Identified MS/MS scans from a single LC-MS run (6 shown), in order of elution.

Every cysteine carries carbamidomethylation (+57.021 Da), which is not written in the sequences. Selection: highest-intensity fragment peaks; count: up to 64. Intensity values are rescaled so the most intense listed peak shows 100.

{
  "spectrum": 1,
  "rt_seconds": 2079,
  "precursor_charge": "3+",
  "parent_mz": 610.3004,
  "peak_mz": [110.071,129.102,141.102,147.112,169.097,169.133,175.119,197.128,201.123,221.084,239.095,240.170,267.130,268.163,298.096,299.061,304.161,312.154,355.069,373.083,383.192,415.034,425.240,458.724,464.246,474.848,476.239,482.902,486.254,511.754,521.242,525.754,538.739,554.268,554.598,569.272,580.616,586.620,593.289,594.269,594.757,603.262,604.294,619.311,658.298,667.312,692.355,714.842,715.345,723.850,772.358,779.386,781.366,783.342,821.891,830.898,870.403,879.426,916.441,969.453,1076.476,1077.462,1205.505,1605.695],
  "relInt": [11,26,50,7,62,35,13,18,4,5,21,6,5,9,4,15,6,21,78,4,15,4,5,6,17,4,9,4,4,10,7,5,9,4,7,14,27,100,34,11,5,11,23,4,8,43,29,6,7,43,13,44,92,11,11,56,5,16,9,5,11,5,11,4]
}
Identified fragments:
imm. H 110.07
a2 141.10
b2 169.10
internal PV-28 169.13
y1 175.12
internal PV 197.13
a3 240.17
b3 268.16
internal CH 298.10
internal PVD 312.15
b4 383.19
internal PVDI 425.24
y8^2+ 458.72
y4 464.25
internal DIKE 486.25
y13^3+ 521.24
b9^2+ 525.75
y9^2+ 538.74
y14^3+ 554.27
y14^3+ isotope 554.60
b10^2+ 569.27
y15^3+ 586.62
y5 593.29
y10-17^2+ 594.76
y10^2+ 603.26
parent-18^3+ 604.29
y11-18^2+ 658.30
y11^2+ 667.31
y6 692.36
y12-18^2+ 714.84
y12-17^2+ 715.35
y12^2+ 723.85
y13-18^2+ 772.36
y7 779.39
y13^2+ 781.37
y14-18^2+ 821.89
y14^2+ 830.90
y15^2+ 879.43
y8 916.44
y9 1076.48
y10 1205.51
Peptide call: APVDIKECHSVETSTR
Chance of being right: 0.99
Precursor mass error: +0.5 ppm | Explained intensity: 76% | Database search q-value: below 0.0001

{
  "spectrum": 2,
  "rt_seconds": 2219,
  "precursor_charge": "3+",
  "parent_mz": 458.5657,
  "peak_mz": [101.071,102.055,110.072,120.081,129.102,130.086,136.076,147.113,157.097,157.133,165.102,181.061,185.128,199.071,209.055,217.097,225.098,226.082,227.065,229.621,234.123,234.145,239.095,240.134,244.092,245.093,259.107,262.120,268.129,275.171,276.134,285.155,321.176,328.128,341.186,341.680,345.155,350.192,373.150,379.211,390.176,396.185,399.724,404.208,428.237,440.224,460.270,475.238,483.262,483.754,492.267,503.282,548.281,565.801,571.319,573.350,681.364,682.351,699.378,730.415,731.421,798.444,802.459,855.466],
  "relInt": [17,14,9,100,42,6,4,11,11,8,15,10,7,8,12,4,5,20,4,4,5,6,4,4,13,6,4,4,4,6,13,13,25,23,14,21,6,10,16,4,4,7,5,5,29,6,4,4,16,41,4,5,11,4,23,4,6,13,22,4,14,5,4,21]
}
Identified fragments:
imm. Q 101.07
a1 102.06
imm. H 110.07
imm. F 120.08
y1-18 129.10
y1-17 130.09
y1 147.11
internal GV 157.10
internal HS 225.10
b2-18 226.08
b2-17 227.07
y4^2+ 229.62
internal NF-28 234.12
y2 234.15
b2 244.09
internal NF 262.12
internal FQ 276.13
internal QGV 285.16
y3 321.18
y6-18^2+ 341.19
y6-17^2+ 341.68
y6^2+ 350.19
b3-18 373.15
internal QIH 379.21
internal NFQ 390.18
y7^2+ 399.72
y8^2+ 428.24
y4-18 440.22
y9-18^2+ 483.26
y9-17^2+ 483.75
y9^2+ 492.27
y10^2+ 565.80
y5 571.32
y6-18 681.36
y6-17 682.35
y6 699.38
y7 798.44
y8 855.47
Peptide call: ENFQGVQIHSSK
Chance of being right: 0.99
Precursor mass error: +1.3 ppm | Explained intensity: 76% | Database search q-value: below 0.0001

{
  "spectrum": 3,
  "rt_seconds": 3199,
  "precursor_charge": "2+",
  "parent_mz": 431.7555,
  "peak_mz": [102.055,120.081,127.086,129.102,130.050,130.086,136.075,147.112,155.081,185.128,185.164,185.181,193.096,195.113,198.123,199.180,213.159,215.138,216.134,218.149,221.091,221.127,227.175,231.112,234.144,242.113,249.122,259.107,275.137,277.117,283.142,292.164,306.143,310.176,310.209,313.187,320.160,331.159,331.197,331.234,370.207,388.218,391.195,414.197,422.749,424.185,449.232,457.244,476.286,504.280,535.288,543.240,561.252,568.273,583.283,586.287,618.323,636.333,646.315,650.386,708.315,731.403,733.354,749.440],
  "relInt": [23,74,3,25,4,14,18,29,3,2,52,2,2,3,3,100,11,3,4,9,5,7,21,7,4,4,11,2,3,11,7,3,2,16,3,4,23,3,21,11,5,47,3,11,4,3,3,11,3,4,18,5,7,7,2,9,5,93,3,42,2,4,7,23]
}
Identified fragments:
imm. F 120.08
internal GP-28 127.09
y1-18 129.10
y1-17 130.09
y1 147.11
internal GP 155.08
a2 199.18
internal IT 215.14
y2-18 216.13
internal TF-28 221.13
b2 227.18
internal TF-18 231.11
y2 234.14
internal GPS 242.11
internal TF 249.12
internal TFG 306.14
b3-18 310.21
y3-18 313.19
y3 331.20
y4-18 370.21
y4 388.22
parent-18^2+ 422.75
y5 535.29
y6-18 618.32
y6 636.33
y7-18 731.40
Peptide call: LITFGPSK
Chance of being right: 0.99
Precursor mass error: +0.5 ppm | Explained intensity: 59% | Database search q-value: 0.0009
Probably co-isolated: KSDTEFEFYK (3+), giving y2 310.18, b3 331.16, y3 457.24, b5 561.25, y4 586.29, b6 708.32, y5 733.35

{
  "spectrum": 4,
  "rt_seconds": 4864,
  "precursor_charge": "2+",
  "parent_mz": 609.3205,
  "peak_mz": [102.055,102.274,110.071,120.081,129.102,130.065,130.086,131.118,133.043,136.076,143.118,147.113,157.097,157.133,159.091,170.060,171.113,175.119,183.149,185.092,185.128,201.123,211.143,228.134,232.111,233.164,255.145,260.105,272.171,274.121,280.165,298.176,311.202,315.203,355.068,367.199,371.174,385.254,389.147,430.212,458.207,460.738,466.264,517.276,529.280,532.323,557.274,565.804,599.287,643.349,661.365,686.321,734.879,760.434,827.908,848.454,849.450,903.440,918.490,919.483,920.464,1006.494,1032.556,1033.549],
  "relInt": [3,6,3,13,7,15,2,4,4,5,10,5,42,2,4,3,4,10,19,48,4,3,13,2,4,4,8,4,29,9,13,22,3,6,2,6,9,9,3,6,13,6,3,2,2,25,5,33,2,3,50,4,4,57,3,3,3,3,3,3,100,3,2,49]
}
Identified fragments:
imm. E 102.06
imm. F 120.08
imm. C(cam) 133.04
a2 157.10
y1 175.12
internal PL-28 183.15
b2 185.09
internal PL 211.14
internal CV-28 232.11
y2-17 255.15
internal CV 260.11
y2 272.17
internal LC 274.12
b3-18 280.17
b3 298.18
internal PLC 371.17
y3 385.25
internal CVE 389.15
a4 430.21
b4 458.21
y7^2+ 460.74
y8^2+ 517.28
a5 529.28
y4 532.32
b5 557.27
y9^2+ 565.80
internal PLCVE 599.29
y5-18 643.35
y5 661.37
b6 686.32
y6 760.43
y7-17 903.44
y7 920.46
y8 1033.55
Peptide call: SPLCVEFLPR
Chance of being right: 0.99
Precursor mass error: -0.8 ppm | Explained intensity: 83% | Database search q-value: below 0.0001

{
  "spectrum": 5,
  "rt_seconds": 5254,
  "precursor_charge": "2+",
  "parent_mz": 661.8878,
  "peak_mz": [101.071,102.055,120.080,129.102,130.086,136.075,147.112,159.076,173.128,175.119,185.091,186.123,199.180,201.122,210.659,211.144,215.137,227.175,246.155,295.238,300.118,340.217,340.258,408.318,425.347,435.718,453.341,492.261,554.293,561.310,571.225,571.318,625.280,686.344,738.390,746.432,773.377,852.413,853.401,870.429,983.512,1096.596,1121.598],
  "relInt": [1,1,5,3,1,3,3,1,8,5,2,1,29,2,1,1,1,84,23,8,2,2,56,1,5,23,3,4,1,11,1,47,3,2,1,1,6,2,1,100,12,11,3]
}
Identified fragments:
y1 175.12
internal PS 185.09
a2 199.18
internal LP 211.14
b2 227.18
y2 246.16
internal PSD 300.12
b3 340.26
a4 425.35
y8^2+ 435.72
b4 453.34
y9^2+ 492.26
y5-17 554.29
y5 571.32
internal PSDPLD 625.28
y6 686.34
y7 773.38
y8-18 852.41
y8-17 853.40
y8 870.43
y9 983.51
y10 1096.60
Peptide call: LLLLPSDPLDAR
Chance of being right: 0.99
Precursor mass error: +0.4 ppm | Explained intensity: 88% | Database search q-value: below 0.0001

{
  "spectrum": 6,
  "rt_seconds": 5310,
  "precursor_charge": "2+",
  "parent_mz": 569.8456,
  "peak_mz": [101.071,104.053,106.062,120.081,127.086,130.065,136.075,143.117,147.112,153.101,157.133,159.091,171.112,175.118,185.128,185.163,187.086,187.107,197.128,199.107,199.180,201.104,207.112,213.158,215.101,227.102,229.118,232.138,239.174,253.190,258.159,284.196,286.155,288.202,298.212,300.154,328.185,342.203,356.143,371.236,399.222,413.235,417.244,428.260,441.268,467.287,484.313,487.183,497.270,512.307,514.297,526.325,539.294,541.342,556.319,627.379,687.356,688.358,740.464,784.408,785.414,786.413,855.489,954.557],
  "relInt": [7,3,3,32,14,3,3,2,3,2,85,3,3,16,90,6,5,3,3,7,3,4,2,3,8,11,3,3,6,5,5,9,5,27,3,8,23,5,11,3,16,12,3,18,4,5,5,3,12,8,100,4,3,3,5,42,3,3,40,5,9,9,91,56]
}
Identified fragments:
a2 157.13
y1 175.12
b2 185.13
internal LV-28 185.16
internal VD-28 187.11
internal PE-28 199.11
internal LV 213.16
internal VD 215.10
internal PE 227.10
internal DL 229.12
b3 284.20
y2 288.20
internal LVD 328.19
internal DLL 342.20
b4 399.22
y3 417.24
internal LVDL 441.27
a5 484.31
y4-17 497.27
b5 512.31
y4 514.30
y5 627.38
y6 740.46
y7 855.49
y8 954.56
Peptide call: ALVDLLPEIR
Chance of being right: 0.99
Precursor mass error: +0.8 ppm | Explained intensity: 75% | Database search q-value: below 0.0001
Probably co-isolated: VWPEEMFPMQPVGR (3+), giving y2 232.14, b2 286.16, y4 428.26, y5 556.32, y6 687.36, y7 784.41

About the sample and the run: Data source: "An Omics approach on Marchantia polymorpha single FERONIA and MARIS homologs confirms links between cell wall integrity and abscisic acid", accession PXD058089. The biological source of the sample is Marchantia polymorpha. Recorded for this sample: run type: fraction series; material: thallus with rhizoids; pooled conditions: Tak-1, Tak-2, Mpfer-1, Mpmri-1; extract: strong cation exchange fractionation; fraction: SCX fraction 8. Enzyme: trypsin. Fragmentation by HCD; spectra measured on Q Exactive Plus.